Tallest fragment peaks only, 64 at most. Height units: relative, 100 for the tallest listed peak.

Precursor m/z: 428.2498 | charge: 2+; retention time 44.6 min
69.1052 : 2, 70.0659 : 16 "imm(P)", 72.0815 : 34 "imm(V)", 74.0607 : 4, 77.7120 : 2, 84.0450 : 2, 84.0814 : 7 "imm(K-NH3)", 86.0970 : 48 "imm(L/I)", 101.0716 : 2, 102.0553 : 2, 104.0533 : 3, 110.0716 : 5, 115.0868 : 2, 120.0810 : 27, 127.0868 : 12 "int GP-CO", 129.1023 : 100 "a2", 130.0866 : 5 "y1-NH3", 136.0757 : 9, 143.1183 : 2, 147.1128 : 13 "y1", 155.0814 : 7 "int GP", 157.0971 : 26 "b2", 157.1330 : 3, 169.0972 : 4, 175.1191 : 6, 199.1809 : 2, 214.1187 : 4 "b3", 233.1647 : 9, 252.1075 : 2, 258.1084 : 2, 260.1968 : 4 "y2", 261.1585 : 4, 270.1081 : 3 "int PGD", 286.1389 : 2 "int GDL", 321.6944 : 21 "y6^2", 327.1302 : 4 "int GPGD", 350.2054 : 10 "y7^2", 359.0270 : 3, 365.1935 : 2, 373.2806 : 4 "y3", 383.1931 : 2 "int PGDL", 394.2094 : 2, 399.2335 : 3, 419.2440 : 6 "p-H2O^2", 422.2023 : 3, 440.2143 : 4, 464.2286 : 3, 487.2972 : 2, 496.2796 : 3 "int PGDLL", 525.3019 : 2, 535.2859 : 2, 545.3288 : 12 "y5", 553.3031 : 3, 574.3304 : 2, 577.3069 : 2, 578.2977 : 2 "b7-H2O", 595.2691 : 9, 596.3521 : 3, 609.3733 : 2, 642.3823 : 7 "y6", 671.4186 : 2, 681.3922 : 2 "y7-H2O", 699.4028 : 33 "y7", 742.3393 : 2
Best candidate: GVGPGDLLK [very strong]
Elemental formula: C38H66N10O12 | Explained intensity: 73% | Cleavages seen: 6 of 8 | From protein: SH3, type 3 domain protein (Pden_0114, A1AY87) | Position in protein: 27-35

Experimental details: The sample analysed here came from Paracoccus denitrificans SD1. The sample: material: cells. Proteins were digested with trypsin. Fragmentation: HCD; instrument: Orbitrap Exploris 480.